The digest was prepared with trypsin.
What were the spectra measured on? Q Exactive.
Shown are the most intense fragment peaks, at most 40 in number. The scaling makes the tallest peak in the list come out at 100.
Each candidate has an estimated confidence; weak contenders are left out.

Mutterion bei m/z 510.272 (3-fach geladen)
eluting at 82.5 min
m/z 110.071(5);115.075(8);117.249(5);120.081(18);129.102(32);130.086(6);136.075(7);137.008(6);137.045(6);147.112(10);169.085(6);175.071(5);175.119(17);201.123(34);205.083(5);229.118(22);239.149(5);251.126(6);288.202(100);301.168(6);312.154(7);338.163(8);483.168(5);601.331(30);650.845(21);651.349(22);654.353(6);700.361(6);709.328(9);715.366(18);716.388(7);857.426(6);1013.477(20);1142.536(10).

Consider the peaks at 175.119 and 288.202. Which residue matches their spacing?
A difference of 113.083 is observed; it matches leucine or isoleucine (L/I), residue mass 113.084.

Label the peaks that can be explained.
[(175.119, "y1"), (288.202, "y2"), (601.331, "y5"), (301.168, "y5^2+"), (650.845, "y11^2+"), (715.366, "y12^2+"), (229.118, "b2"), (857.426, "b7"), (654.353, "y6-18"), (312.154, "b3-18"), (201.123, "a2"), (651.349, "y11^2+ iso1")]

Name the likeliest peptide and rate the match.
1) VETLREEAPTDLR (99%)

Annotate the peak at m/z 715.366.
The ion y12^2+ accounts for m/z 715.366: the last 12 residues (ETLREEAPTDLR), charge 2+.